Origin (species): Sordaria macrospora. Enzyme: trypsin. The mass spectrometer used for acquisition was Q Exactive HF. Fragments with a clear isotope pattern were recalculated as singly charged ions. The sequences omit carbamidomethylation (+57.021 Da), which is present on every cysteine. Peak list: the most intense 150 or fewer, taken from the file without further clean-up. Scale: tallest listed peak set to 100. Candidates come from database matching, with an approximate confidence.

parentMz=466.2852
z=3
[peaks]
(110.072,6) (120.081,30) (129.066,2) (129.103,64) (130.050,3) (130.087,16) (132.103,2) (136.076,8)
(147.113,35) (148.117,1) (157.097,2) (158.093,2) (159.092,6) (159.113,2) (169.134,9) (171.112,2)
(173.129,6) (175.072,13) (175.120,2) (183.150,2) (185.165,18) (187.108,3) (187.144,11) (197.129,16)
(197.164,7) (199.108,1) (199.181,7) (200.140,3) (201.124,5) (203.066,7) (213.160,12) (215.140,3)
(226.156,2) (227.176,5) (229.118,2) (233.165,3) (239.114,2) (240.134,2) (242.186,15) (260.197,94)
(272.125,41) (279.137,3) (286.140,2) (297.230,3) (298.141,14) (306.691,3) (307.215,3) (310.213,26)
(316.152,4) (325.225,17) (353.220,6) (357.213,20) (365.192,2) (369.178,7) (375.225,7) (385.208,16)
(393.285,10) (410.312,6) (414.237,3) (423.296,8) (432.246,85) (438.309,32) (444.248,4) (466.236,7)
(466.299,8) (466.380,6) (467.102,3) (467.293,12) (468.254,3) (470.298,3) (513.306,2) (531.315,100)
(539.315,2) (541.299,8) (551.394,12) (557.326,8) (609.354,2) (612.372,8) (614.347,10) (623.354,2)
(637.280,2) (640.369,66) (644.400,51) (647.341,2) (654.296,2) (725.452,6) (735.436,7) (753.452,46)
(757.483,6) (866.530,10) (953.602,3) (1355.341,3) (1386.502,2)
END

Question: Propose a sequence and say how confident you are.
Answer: DSIKPVLLVGDLK
Confidence in the match: 99%

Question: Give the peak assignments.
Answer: y1 +K 147.11, y2 +L 260.20, y3 +D 375.23, y4 +G 432.25, y5 +V 531.32, y6 +L 644.40, y7 +L 757.48, y9 +PV 953.60, b2 +DS 203.07, b3 +I 316.15, b4 +K 444.25, b5 +P 541.30, b6 +V 640.37, b7 +L 753.45, b8 +L 866.53, y1-H2O 129.10, y1-NH3 130.09, y2-H2O 242.19, y3-H2O 357.21, y4-H2O 414.24, y5-H2O 513.31, b3-H2O 298.14, b7-H2O 735.44, a2 175.07, a6 612.37, a7 725.45, internal VG 157.10, internal PV-CO 169.13, internal SI-CO 173.13, internal VL-CO 185.17, internal PV 197.13, internal LL-CO 199.18, internal SI 201.12, internal VL 213.16, internal KP 226.16, internal LL 227.18, internal DL 229.12, internal VGD 272.13, internal GDL 286.14, internal PVL 310.21, internal KPV 325.23, internal LVGD 385.21, internal PVLL 423.30, internal IKPV 438.31, y1 13C 148.12

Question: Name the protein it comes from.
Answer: ADP/ATP translocase (SMACR_08176, A0A8S8ZKH8), residues 203 to 215.